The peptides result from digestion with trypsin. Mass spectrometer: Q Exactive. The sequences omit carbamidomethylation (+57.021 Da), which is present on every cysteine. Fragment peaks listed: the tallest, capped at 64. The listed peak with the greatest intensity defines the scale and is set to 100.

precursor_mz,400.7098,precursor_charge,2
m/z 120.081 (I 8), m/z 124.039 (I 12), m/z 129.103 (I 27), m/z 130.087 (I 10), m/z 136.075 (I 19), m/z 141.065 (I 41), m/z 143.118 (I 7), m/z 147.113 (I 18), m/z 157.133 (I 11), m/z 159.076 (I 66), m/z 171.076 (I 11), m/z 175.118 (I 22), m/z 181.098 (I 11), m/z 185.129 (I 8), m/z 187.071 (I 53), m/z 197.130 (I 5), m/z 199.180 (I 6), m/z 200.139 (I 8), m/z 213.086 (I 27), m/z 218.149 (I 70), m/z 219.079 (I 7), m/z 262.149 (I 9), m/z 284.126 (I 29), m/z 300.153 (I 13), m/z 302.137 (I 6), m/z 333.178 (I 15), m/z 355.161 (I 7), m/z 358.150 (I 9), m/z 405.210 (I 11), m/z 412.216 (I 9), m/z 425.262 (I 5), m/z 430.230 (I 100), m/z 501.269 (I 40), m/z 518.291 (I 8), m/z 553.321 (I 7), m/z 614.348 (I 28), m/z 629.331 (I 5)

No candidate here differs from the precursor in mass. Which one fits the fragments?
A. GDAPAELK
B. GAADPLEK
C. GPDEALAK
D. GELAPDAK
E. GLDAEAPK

GELAPDAK, listed as D. Looking at matched b and y ions, we get 1 for A, 1 for B, 2 for C, 8 for D and 1 for E.

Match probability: 99%
Fragment assignments: 129.103 -> y1-H2O; 130.087 -> y1-NH3; 147.113 -> y1; 157.133 -> LA-CO internal; 159.076 -> a2; 185.129 -> LA internal; 187.071 -> b2; 200.139 -> y2-H2O; 213.086 -> PD internal; 218.149 -> y2; 284.126 -> APD internal; 300.153 -> b3; 333.178 -> y3; 355.161 -> APDA internal; 412.216 -> y4-H2O; 430.230 -> y4; 501.269 -> y5; 614.348 -> y6